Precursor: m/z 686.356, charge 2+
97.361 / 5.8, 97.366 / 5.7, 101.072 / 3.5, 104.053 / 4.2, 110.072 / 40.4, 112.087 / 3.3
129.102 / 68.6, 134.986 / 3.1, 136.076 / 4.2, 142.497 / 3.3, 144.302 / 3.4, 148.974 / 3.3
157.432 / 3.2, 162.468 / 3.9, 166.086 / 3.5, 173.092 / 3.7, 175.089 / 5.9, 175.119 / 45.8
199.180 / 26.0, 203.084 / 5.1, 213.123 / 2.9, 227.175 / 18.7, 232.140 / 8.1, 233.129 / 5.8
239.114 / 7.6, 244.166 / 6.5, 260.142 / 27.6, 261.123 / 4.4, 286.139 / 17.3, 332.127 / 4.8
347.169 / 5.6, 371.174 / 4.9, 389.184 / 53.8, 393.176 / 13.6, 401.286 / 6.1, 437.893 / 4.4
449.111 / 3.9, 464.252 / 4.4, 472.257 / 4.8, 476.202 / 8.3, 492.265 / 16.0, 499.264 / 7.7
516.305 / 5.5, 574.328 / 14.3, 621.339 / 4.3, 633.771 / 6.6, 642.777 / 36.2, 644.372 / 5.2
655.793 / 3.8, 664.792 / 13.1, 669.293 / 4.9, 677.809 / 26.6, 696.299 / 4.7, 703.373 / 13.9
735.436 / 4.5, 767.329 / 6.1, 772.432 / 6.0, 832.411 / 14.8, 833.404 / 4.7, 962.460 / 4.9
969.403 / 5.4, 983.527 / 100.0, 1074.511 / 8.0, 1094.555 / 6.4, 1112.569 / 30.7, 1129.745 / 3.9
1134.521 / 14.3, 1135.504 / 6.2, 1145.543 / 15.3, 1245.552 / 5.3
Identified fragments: 175.119 [y1 +R], 401.286 [y3 +LI], 644.372 [y5 +QD], 772.432 [y6 +Q], 983.527 [y8 +PN], 492.265 [y8++], 1112.569 [y9 +E], 260.142 [b2 +MK], 389.184 [b3 +E], 1094.555 [y9-H2O], 371.174 [b3-H2O], 101.072 [imm. Q], 104.053 [imm. M], 112.087 [imm. R-NH3]
Ranked matches:
#1 MKEPNQQDLIR (99%)
Chemical formula: C57H98N18O19S | Matched intensity: 37% | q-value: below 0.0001 | Taxon: Paracoccus denitrificans | Measured neutral mass: 1370.697 Da | Residues whose order the peaks leave open: M1-K2, P4-N5, Q7-D8

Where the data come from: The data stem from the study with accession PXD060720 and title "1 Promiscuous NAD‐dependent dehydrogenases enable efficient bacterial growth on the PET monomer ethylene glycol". Species: Paracoccus denitrificans SD1. Cell pellets lysed in detergent with heat and sonication, reduced (TCEP), alkylated (iodoacetamide), SP3 cleanup and tryptic digest, C18 desalting; nanoLC C18 reversed-phase, Orbitrap, data-independent acquisition. The proteins underwent trypsin digestion. For these measurements the instrument was Orbitrap Exploris 480 and fragmentation was done by HCD.